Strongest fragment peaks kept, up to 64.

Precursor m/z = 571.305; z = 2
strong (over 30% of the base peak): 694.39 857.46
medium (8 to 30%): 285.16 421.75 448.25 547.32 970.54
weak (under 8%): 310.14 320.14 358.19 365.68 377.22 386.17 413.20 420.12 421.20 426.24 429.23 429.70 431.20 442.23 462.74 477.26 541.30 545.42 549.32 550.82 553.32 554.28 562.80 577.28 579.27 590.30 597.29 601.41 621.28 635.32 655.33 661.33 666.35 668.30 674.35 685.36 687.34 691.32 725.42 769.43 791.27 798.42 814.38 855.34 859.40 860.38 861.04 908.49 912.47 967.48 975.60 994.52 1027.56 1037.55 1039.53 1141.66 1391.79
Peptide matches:
1. NGLYFVATTR 99%
PTMs: none
Formula: C52H80N14O15
Matched intensity: 70%
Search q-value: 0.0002
Order not shown by the fragments: none
Ion assignments: y(3) +TTR (377.22) | y(4) +A (448.25) | y(5) +V (547.32) | y(6) +F (694.39) | y(7) +Y (857.46) | y(7)^2 (429.23) | y(8) +L (970.54) | y(9) +G (1027.56) | b(3) +NGL (285.16) | b(9) (967.48) | y(8)-NH3^2 (477.26) | b(4)-NH3 (431.20) | b(5)-H2O (577.28) | precursor-NH3^2 (562.80)

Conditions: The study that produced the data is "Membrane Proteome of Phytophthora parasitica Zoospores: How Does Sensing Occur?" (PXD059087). The sample was obtained from Phytophthora nicotianae. The sample: material: zoospore flagella membrane fraction; time: zoospore stage; medium: V8 liquid medium, then 2% water agar for 7 days, zoospores released in water; extract: membrane-enriched (Mem-PER), SDS-PAGE gel band in-gel tryptic digest. Enzyme used for proteolysis: trypsin. Which instrument? timsTOF Pro.